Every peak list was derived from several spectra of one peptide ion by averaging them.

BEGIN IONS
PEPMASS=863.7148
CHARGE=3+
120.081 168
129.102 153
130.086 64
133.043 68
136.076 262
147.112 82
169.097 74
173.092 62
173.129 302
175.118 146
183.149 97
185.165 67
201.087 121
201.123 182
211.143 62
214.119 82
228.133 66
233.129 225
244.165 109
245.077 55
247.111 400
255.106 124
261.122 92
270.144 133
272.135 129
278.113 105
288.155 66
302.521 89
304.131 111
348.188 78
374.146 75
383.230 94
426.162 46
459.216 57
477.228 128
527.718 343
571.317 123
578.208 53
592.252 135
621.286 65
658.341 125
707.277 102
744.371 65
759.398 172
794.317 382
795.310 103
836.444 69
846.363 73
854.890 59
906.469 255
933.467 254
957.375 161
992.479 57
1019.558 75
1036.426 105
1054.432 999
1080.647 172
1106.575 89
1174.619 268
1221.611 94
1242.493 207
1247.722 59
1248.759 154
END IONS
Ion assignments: {"120.081": "F immonium", "129.102": "y1-H2O", "130.086": "y1-NH3", "136.076": "Y immonium", "147.112": "y1", "173.092": "int EA-CO", "173.129": "a2", "201.087": "int EA", "201.123": "b2", "214.119": "int GVG", "228.133": "int AGV", "233.129": "int PY-CO", "245.077": "int DE", "261.122": "int PY", "270.144": "b3-H2O", "288.155": "b3", "348.188": "y3", "383.230": "b4-H2O", "459.216": "y4-H2O", "477.228": "y4", "527.718": "y9++", "578.208": "int PYSDD", "592.252": "y5", "707.277": "y6", "794.317": "y7", "795.310": "y7 iso1", "957.375": "y8", "1036.426": "y9-H2O", "1054.432": "y9", "1242.493": "y11"}
Likeliest peptide: SISIFEQADEAGVGMPYSDDENSK (fairly confident, 90%)
Explained intensity: 56%; Cleavages seen: 11 of 23

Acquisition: Sample organism: Escherichia coli. Precursor fragmentation: HCD.